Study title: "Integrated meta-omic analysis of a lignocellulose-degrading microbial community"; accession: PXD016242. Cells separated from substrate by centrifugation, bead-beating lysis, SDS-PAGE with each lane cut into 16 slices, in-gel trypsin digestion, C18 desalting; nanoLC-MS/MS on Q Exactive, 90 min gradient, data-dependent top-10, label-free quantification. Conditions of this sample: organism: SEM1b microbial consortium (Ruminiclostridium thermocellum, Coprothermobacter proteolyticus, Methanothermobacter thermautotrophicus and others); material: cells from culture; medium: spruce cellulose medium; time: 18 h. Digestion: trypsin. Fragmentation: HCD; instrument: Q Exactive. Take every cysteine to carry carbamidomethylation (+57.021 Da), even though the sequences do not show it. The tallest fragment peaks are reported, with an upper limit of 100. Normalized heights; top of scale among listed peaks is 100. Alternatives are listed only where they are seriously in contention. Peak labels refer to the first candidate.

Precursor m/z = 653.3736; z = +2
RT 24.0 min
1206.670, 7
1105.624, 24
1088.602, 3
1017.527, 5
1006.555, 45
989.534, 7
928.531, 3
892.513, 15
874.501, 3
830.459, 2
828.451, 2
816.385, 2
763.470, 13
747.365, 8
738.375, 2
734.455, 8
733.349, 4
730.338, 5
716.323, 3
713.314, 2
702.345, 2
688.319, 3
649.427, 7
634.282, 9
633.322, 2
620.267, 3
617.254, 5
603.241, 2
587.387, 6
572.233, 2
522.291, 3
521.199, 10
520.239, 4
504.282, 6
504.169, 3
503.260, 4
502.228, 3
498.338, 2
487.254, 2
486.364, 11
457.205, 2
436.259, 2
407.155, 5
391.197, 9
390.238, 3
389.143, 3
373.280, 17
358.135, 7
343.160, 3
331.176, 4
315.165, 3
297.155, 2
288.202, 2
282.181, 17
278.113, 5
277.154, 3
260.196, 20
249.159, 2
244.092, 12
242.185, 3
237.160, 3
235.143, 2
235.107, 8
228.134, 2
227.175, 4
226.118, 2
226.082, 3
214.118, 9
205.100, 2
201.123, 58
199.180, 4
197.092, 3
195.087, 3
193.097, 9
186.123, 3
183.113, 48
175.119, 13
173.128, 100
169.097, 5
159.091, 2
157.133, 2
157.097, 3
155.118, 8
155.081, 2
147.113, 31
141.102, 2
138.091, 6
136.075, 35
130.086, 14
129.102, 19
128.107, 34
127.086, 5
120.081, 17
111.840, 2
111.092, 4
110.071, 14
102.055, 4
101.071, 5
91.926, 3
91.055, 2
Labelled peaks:
* 147.113 = y1 +K
* 260.196 = y2 +L
* 373.280 = y3 +L
* 486.364 = y4 +L
* 649.427 = y5 +Y
* 763.470 = y6 +N
* 892.513 = y7 +E
* 1006.555 = y8 +N
* 1105.624 = y9 +V
* 1206.670 = y10 +T
* 201.123 = b2 +VT
* 129.102 = y1-H2O
* 130.086 = y1-NH3
* 242.185 = y2-H2O
* 874.501 = y7-H2O
* 989.534 = y8-NH3
* 1088.602 = y9-NH3
* 183.113 = b2-H2O
* 282.181 = b3-H2O
* 173.128 = a2
* 186.123 = int(VN-CO)
* 199.180 = int(LL-CO)
* 214.118 = int(VN)
* 226.082 = int(NE-H2O)
* 227.175 = int(LL)
* 244.092 = int(NE)
* 249.159 = int(YL-CO)
* 277.154 = int(YL)
* 278.113 = int(NY)
* 297.155 = int(TVN-H2O)
* 315.165 = int(TVN)
* 343.160 = int(VNE)
* 358.135 = int(NEN)
* 389.143 = int(ENY-H2O)
* 390.238 = int(YLL)
* 391.197 = int(NYL)
* 407.155 = int(ENY)
* 457.205 = int(VNEN)
* 504.282 = int(NYLL)
* 520.239 = int(ENYL)
* 521.199 = int(NENY)
* 102.055 = Imm-E
* 136.075 = Imm-Y
Proposed peptide: VTVNENYLLLK (0.99)
Bond coverage: 10 of 10; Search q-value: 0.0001; Source protein: LL-diaminopimelate aminotransferase (dapL, O26158); Species: Methanothermobacter thermautotrophicus; Observed mass: 1304.733 Da; Order not fixed by the main ion series: none